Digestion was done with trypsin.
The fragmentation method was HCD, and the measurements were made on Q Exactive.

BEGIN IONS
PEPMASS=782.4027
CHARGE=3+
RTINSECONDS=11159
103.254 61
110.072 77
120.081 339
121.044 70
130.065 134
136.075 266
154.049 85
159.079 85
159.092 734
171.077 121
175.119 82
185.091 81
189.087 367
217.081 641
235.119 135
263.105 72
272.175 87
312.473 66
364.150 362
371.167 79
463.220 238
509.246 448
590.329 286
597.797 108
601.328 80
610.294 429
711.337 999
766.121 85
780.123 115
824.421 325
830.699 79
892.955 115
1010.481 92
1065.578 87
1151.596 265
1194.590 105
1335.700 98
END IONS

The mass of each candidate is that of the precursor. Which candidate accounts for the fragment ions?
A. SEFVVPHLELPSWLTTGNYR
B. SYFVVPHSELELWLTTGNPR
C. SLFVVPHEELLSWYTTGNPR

SEFVVPHLELPSWLTTGNYR, candidate A.

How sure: 99%
Fragment assignments: 711.337 is y_6; 159.092 is W immonium; 217.081 is b_2; 509.246 is y_4; 610.294 is y_5; 189.087 is a_2; 364.150 is b_3; 120.081 is F immonium; 824.421 is y_7; 590.329 is int. PHLEL; 136.075 is Y immonium; 1151.596 is b_10; 463.220 is b_4; 235.119 is int. PH; 597.797 is y_10^2+; 1194.590 is y_10; 1335.700 is b_12; 175.119 is y_1; 185.091 is int. PS; 110.072 is H immonium